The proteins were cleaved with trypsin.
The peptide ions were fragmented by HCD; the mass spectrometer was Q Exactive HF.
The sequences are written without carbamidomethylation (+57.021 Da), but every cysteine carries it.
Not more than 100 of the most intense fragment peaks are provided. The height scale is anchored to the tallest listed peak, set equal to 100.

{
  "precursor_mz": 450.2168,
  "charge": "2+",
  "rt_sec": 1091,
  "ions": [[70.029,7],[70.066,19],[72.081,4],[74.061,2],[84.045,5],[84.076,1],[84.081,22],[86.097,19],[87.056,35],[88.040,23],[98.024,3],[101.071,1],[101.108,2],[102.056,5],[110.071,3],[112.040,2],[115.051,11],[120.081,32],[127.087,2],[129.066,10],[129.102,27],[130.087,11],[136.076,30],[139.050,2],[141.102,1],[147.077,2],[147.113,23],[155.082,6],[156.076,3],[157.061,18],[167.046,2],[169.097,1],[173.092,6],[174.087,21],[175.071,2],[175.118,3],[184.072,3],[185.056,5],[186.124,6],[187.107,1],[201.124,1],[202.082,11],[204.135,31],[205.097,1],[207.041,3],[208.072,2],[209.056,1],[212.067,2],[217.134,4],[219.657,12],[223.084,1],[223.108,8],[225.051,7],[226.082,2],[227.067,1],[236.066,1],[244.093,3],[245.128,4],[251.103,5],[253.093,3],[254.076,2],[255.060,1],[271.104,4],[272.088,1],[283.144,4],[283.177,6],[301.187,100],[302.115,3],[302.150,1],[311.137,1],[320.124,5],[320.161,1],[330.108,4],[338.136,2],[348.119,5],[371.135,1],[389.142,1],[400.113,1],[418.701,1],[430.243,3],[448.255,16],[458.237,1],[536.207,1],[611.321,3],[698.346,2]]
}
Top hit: NSSYFPGK
Reliability: confident
Monoisotopic mass: 898.4185 Da
Share of listed intensity explained: 73%
Measured neutral mass: 898.419 Da
Order not shown by the fragments: N1-S2
Peak identities: 70.066 (Imm-P); 84.081 (Imm-K-NH3); 87.056 (a1+); 101.108 (Imm-K); 120.081 (Imm-F); 127.087 (internal-PG-CO); 129.102 (y1-H2O+); 130.087 (y1-NH3+); 136.076 (Imm-Y); 147.077 (internal-SS-CO); 147.113 (y1+); 155.082 (internal-PG); 157.061 (internal-SS-H2O); 174.087 (a2+); 175.071 (internal-SS); 184.072 (b2-H2O+); 185.056 (b2-NH3+); 186.124 (y2-H2O+); 187.107 (y2-NH3+); 202.082 (b2+); 204.135 (y2+); 217.134 (internal-FP-CO); 223.108 (internal-SY-CO); 245.128 (internal-FP); 251.103 (internal-SY); 271.104 (b3-H2O+); 272.088 (b3-NH3+); 283.144 (internal-YF-CO); 283.177 (y3-H2O+); 301.187 (y3+); 302.150 (internal-FPG); 311.137 (internal-YF); 320.124 (internal-SSY-H2O); 338.136 (internal-SSY); 430.243 (y4-H2O+); 448.255 (y4+); 611.321 (y5+); 698.346 (y6+)